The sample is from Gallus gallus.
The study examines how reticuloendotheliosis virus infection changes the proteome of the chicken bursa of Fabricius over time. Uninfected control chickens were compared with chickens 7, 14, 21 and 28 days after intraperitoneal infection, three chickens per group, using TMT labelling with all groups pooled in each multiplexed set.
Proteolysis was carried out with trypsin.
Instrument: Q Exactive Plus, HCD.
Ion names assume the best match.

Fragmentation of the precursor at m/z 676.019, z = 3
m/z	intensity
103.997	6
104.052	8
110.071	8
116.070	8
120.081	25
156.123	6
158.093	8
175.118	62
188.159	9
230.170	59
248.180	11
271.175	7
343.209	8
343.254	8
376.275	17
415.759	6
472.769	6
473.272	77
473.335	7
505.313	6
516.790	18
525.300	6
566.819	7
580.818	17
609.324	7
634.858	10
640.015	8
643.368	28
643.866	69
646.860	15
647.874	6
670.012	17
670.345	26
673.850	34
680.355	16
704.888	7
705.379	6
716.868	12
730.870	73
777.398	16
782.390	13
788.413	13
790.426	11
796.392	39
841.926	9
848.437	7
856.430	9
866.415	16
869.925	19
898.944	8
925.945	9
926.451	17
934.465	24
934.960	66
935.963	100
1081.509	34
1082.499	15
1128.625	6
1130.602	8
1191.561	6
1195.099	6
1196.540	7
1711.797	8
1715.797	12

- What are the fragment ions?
  473.272,b4^2
730.870,b9^2
175.118,y1
230.170,tag ion
796.392,b10^2
1081.509,y9
673.850,b8^2
670.345,prec-NH3^3
120.081,Imm-F
869.925,b11^2
516.790,b5^2
580.818,b6^2
670.012,prec-H2O^3
680.355,y5
777.398,y11^2
866.415,y7
841.926,y12^2
104.052,Imm-M
158.093,y1-NH3
609.324,b7^2
271.175,y2-NH3
1196.540,y10
415.759,b3^2

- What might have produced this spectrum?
  [TMT6plex]-NEK[TMT6plex]DSQGENMFLR
Confidence: near certain

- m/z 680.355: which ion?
  m/z 680.355 represents y5, namely the last 5 residues (NMFLR), charge 1+.